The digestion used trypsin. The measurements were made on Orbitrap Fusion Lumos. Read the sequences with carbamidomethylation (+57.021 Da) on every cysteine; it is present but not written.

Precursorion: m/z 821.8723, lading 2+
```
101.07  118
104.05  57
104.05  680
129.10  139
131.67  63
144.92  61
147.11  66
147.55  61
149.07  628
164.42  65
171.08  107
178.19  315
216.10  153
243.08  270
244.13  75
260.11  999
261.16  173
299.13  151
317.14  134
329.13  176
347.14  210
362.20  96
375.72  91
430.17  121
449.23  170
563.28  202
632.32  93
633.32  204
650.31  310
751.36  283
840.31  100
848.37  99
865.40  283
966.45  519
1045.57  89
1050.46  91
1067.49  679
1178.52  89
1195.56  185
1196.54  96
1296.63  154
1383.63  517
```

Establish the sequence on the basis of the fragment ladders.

The 2+ precursor at m/z 821.8723 corresponds to a neutral mass of 1641.730 Da.

The y ions, taken from the C-terminus, build up from water plus a proton (19.018):
y1 147.11: +128.09 = K
y2 261.16: +114.05 = N
y3 362.20: +101.04 = T
y4 449.23: +87.03 = S
y5 563.28: +114.05 = N
y6 650.31: +87.03 = S
y7 751.36: +101.05 = T
y8 865.40: +114.04 = N
y9 966.45: +101.05 = T
y10 1067.49: +101.04 = T
y11 1195.56: +128.07 = Q
y13 1383.63: +188.07 = possibly G + M, or S + T
Mass difference, last y ion to MH+: 259.11 = possibly C(+57.02) + V, or M + Q

The b series is read from the N-terminus and starts from a proton (1.007):
b2 260.11: +259.10 = possibly C(+57.02) + V, or M + Q
b3 347.14: +87.03 = S

Across the two ladders, b 347.14 to the complement of y 1195.56: 101.04 = T

Combined: <gap 259.10>STQTTNTSNSTNK. These steps give only the mass of each gap.

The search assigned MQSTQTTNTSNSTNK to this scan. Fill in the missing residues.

259.10: MQ, 259.099 by calculation
Calculated mass 1641.726 Da; observed 1641.730 Da.

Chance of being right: 99%
Labelled peaks: Imm-Q (101.07), Imm-M (104.05), y1-H2O (129.10), y1 (147.11), internal-QS (216.10), b2-NH3 (243.08), y2-NH3 (244.13), b2 (260.11), y2 (261.16), internal-QST-H2O (299.13), internal-QST (317.14), b3-H2O (329.13), b3 (347.14), y3 (362.20), b4-H2O (430.17), y4 (449.23), y5 (563.28), y6 (650.31), y7 (751.36), y8-NH3 (848.37), y8 (865.40), y9 (966.45), y10-NH3 (1050.46), y10 (1067.49), y11-NH3 (1178.52), y11 (1195.56), y13 (1383.63)